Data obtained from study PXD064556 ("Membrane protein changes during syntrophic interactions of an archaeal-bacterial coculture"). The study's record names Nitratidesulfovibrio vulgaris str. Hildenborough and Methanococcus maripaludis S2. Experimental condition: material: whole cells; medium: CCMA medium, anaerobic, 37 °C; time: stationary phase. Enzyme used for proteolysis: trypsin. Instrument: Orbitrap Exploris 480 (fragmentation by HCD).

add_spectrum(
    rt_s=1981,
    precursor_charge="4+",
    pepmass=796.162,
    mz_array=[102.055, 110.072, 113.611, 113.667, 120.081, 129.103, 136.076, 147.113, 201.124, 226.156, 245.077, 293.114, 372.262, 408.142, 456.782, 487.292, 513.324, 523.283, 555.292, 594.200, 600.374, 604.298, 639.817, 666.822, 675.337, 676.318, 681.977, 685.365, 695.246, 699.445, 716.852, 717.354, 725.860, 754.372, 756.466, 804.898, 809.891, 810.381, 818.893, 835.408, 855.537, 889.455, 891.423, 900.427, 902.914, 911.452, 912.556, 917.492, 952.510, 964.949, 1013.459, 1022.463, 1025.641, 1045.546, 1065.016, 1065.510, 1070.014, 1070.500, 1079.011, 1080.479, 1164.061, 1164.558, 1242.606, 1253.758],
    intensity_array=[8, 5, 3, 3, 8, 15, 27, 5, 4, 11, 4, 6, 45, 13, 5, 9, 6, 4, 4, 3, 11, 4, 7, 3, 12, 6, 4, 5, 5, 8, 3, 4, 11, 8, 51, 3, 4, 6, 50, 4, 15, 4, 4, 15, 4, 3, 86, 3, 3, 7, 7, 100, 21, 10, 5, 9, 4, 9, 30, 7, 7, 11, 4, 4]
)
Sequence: VREGKDGFGFNAATGEYEDLIGVGVIDPKK 99%
Modifications: none
Intensity explained: 88%
Cleavages seen: 20 of 29
Protein: Chaperonin GroEL (groEL, Q72AL6)
Organism: Nitratidesulfovibrio vulgaris
Order taken from the database: V1-D6, G7-F8, G9-N11, P28-K29
Peaks accounted for:
mz,ion
147.113,y1 +K
372.262,y3 +PK
487.292,y4 +D
600.374,y5 +I
699.445,y6 +V
756.466,y7 +G
855.537,y8 +V
912.556,y9 +G
456.782,y9^2+
1025.641,y10 +I
513.324,y10^2+
1253.758,y12 +DL
952.510,y18^2+
685.365,b6
889.455,b8 +GF
604.298,b11^2+ +GFN
639.817,b12^2+ +A
675.337,b13^2+ +A
725.860,b14^2+ +T
754.372,b15^2+ +G
818.893,b16^2+ +E
900.427,b17^2+ +Y
964.949,b18^2+ +E
1022.463,b19^2+ +D
681.977,b19^3+
1079.011,b20^2+ +L
1164.061,b22^2+ +IG
129.103,y1-H2O
120.081,b2-NH3^2+
666.822,b13-NH3^2+
716.852,b14-H2O^2+
717.354,b14-NH3^2+
809.891,b16-H2O^2+
810.381,b16-NH3^2+
891.423,b17-H2O^2+
1013.459,b19-H2O^2+
1070.500,b20-NH3^2+
226.156,int. PK
245.077,int. ED
293.114,int. EY
408.142,int. YED
102.055,immonium E
136.076,immonium Y
1164.558,b22^2+ isotope